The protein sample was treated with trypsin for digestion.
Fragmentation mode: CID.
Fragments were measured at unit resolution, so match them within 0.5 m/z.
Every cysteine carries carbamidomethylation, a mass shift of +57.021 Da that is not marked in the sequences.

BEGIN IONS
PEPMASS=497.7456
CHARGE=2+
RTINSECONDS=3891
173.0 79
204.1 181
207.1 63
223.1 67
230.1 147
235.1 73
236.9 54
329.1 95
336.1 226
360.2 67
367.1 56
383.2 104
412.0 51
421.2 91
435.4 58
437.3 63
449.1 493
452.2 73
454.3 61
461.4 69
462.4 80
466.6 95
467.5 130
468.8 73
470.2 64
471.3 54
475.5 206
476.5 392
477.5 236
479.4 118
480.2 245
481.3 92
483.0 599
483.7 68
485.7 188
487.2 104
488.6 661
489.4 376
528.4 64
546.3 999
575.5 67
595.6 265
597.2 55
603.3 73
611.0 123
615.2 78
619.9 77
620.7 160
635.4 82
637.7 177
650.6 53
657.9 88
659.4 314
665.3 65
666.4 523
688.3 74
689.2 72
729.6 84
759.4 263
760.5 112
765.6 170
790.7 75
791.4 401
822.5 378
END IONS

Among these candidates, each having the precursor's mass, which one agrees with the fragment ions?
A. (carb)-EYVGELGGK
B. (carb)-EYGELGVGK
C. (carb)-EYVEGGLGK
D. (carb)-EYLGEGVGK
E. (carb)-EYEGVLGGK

Answer: D, (carb)-EYLGEGVGK. The matched b and y ions number 8 for A, 10 for B, 8 for C, 12 for D and 8 for E.

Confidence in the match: good
Annotation: {"y2": 204.1, "y4": 360.2, "y6": 546.3, "y7": 659.4, "y8": 822.5, "b1": 173.0, "b2": 336.1, "b3": 449.1, "b7": 791.4, "a3": 421.2, "precursor-H2O^2+": 488.6}